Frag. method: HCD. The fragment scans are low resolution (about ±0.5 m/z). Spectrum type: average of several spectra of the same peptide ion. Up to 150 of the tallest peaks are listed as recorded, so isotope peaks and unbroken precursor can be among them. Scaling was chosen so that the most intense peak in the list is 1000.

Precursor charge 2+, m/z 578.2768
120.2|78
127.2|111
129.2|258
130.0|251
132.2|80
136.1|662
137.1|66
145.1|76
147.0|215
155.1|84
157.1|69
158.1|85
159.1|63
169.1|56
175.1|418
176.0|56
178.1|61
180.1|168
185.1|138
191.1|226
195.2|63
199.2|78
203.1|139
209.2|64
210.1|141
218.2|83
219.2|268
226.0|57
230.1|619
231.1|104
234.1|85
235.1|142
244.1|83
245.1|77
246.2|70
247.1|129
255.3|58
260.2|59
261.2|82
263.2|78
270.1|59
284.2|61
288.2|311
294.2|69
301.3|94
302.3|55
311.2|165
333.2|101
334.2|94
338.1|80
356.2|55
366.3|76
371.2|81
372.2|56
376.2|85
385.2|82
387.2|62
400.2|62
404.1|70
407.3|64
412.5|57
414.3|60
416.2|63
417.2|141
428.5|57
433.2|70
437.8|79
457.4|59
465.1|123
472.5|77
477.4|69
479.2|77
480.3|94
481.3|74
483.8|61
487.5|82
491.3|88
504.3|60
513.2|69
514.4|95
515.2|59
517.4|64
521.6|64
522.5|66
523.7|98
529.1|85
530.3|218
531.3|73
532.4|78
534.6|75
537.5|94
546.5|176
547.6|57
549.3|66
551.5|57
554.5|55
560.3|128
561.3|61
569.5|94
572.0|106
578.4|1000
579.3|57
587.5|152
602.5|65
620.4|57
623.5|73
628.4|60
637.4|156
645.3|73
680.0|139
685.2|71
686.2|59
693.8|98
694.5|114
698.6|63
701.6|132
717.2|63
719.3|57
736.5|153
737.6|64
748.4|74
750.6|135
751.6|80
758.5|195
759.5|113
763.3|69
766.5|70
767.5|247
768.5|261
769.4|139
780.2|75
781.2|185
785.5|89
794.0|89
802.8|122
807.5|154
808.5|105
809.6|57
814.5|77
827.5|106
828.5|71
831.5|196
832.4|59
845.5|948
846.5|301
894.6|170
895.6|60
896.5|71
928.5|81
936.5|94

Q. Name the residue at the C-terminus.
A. Residue: arginine (R).

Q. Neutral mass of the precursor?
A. With 1.00728 as the proton mass, (m/z − 1.00728) × 2 = 1154.539 Da.

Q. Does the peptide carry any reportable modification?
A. Yes, it is modified: oxidation on M2.

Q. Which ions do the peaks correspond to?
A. {"175.1": "y1", "288.2": "y2", "417.2": "y3", "530.3": "y4", "587.5": "y5", "758.5": "y7", "845.5": "y8", "311.2": "b2", "157.1": "y1-H2O", "158.1": "y1-NH3", "400.2": "y3-NH3", "827.5": "y8-H2O", "569.5": "prec-H2O++", "531.3": "y4 13C", "759.5": "y7 13C", "846.5": "y8 13C"}

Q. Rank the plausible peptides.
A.
- YM[+15.9949]SGNGIEIR: secure

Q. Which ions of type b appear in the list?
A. b2.